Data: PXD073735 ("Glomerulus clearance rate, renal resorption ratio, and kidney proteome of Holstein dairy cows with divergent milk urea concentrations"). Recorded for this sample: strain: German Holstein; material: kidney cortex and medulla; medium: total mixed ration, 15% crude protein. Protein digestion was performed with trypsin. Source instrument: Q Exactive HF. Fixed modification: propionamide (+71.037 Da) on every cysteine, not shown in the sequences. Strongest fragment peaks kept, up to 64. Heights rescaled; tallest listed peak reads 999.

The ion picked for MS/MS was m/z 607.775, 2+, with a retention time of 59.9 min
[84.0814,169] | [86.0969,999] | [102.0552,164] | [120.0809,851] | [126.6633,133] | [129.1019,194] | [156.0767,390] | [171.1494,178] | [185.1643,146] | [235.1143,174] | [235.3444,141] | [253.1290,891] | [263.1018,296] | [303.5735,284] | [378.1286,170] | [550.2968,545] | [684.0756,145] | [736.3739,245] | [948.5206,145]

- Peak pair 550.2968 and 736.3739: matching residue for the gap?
  The peaks are 186.0771 apart, matching tryptophan (W) with residue mass 186.0793.

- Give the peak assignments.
  immonium F (120.0809), y1 (156.0767), y2 (253.1290), b2 (263.1018), b3 (378.1286), y5 (550.2968), y6 (736.3739)

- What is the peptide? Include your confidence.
  FDDTWPVTPH
Match probability: 99%

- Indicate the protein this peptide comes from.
  HCLS1-associated protein X-1 (HAX1, Q2KIE2), residues 169 to 178.

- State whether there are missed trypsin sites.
  None present.

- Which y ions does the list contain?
  y1, y2, y5 and y6.